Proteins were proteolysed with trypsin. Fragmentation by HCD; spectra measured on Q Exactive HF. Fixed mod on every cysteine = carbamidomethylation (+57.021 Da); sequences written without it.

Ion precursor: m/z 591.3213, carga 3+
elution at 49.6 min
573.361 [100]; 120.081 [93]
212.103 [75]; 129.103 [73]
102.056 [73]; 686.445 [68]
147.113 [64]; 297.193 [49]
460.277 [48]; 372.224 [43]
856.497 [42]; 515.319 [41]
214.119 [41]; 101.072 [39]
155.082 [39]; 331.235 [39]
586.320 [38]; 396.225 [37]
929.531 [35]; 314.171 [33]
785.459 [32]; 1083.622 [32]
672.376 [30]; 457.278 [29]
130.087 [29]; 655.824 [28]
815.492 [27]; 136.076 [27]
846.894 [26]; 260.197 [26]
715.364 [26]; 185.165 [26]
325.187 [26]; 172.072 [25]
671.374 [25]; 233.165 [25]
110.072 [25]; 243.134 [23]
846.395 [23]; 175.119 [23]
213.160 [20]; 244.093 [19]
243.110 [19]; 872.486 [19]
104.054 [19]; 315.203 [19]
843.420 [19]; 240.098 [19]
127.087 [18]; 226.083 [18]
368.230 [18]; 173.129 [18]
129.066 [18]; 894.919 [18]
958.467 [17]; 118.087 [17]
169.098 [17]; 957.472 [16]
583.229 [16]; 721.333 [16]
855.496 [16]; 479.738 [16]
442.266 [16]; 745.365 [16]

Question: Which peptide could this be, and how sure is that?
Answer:
1) KNTLEEQNELLEALK | firm

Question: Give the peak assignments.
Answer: imm Q at 101.07, imm E at 102.06, y1-H2O at 129.10, y1-NH3 at 130.09, y1 at 147.11, y2 at 260.20, internal-LEA at 314.17, y3 at 331.24, y4-H2O at 442.27, b4 at 457.28, y4 at 460.28, y5 at 573.36, b5 at 586.32, y6 at 686.45, b6 at 715.36, y7 at 815.49, b7 at 843.42, y8 at 929.53, b8 at 957.47

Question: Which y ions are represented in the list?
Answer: y1, y2, y3, y4, y5, y6, y7 and y8.

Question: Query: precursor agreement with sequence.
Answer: The calculated m/z is 591.3194, so the error is +3.2 ppm.

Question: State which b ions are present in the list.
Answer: b4, b5, b6, b7 and b8.

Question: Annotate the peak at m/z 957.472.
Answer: m/z: 957.472 | Ion: b8 | Description: the first 8 residues (KNTLEEQN), charge 1+